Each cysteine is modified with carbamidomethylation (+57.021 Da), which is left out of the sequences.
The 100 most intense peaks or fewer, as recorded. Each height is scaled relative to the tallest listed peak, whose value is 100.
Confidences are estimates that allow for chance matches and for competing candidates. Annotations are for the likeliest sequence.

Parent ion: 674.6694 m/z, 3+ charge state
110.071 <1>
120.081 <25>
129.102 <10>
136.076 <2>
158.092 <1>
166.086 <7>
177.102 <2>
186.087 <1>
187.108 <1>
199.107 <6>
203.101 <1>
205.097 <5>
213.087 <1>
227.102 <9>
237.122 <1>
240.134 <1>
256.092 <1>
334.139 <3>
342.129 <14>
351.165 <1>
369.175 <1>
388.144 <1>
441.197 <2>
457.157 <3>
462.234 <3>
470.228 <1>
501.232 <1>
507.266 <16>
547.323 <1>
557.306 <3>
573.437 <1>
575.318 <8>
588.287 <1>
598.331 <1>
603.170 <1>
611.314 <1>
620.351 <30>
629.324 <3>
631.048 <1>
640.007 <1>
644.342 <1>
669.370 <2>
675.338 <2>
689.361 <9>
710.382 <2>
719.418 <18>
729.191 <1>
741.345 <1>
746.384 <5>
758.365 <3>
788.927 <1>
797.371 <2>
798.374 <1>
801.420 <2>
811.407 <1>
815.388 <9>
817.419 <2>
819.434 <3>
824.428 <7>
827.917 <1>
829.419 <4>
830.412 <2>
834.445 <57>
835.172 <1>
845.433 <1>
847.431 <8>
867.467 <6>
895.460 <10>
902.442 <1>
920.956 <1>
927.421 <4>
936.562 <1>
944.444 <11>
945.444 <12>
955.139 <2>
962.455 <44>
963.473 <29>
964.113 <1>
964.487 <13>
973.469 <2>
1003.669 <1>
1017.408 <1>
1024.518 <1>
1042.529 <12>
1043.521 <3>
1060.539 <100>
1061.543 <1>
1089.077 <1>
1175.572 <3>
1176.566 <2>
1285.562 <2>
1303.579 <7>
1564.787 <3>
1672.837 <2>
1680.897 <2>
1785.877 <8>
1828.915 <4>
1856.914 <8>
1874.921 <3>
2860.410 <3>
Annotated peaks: 166.09 (y1) | 237.12 (y2) | 351.17 (y3) | 507.27 (y4) | 620.35 (y5) | 719.42 (y6) | 834.45 (y7) | 1060.54 (y9) | 1175.57 (y10) | 588.29 (y10++) | 1874.92 (y17) | 205.10 (b2) | 334.14 (b3) | 462.23 (b4) | 575.32 (b5) | 689.36 (b6) | 746.38 (b7) | 847.43 (b8) | 962.46 (b9) | 1303.58 (b12) | 758.37 (b14++) | 1785.88 (b16) | 1856.91 (b17) | 817.42 (y7-NH3) | 1042.53 (y9-H2O) | 557.31 (b5-H2O) | 829.42 (b8-H2O) | 944.44 (b9-H2O) | 1285.56 (b12-H2O) | 177.10 (a2) | 547.32 (a5) | 819.43 (a8) | 1828.92 (a17) | 158.09 (int NA-CO) | 186.09 (int NA) | 199.11 (int PE-CO) | 213.09 (int DP) | 227.10 (int PE) | 342.13 (int DPE) | 388.14 (int NGTD) | 441.20 (int PEDV) | 457.16 (int DPED) | 710.38 (int PEDVIR) | 120.08 (immonium F) | 945.44 (b9-H2O 13C) | 1061.54 (y9 13C) | 1176.57 (y10 13C)
Peptide call: FGEKLNGTDPEDVIRNAF, probability 99%
Calculated mass: 2020.9854 Da
Mass error: +0.5 ppm
Intensity explained: 75%
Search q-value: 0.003
Precursor neutral mass: 2020.986 Da
Stretches of unproven order: P10-E11

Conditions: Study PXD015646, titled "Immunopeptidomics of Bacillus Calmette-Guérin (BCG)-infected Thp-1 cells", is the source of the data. Conditions of this sample: organism: Homo sapiens infected with Mycobacterium bovis BCG; strain: THP-1; material: macrophage-like cells (PMA-differentiated); treatment: infection with BCG-GFP; extract: HLA class I-bound peptides (W6/32 immunoprecipitation); fraction: pooled even HPLC fractions. The samples were not digested with a protease. MS/MS acquired on Orbitrap Fusion Lumos.